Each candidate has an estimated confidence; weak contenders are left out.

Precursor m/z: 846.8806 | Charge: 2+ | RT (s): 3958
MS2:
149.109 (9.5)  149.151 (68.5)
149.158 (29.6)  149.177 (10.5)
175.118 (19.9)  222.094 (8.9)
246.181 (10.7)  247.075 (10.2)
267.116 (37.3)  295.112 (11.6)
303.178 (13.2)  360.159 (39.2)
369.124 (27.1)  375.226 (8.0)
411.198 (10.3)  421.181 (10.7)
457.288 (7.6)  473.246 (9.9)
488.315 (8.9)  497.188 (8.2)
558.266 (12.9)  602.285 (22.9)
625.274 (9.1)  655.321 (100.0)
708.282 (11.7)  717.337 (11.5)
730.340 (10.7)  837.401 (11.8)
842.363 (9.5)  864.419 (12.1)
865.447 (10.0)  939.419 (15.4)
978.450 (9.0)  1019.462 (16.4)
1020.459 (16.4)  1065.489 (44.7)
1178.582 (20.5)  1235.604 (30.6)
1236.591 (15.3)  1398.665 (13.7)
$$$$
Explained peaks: 175.118 -> y1+ +R, 717.337 -> y5+, 864.419 -> y6+ +F, 978.450 -> y7+ +N, 1065.489 -> y8+ +S, 1178.582 -> y9+ +L, 1235.604 -> y10+ +G, 1398.665 -> y11+ +Y, 295.112 -> b2+ +MY, 497.188 -> b4-H2O+, 267.116 -> a2+
Peptide: MYYGLSNFYQNHR
Est. probability: 0.99
Mods: none
Theoretical neutral mass: 1691.7515 Da
Precursor error: -2.8 ppm
Matched intensity: 29%
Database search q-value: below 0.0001
Protein's organism: Homo sapiens
Neutral mass: 1691.747 Da
Order not shown by the fragments: M1-Y2, Y9-H12

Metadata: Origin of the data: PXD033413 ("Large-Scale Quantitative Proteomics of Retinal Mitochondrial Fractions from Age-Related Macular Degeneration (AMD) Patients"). organism=Homo sapiens. The sample: material: retinal pigment epithelium, organelle-enriched fraction; clinical group: early AMD (Minnesota Grading System stage 2). Digestion protease: trypsin. Acquisition was done on Orbitrap Fusion Lumos.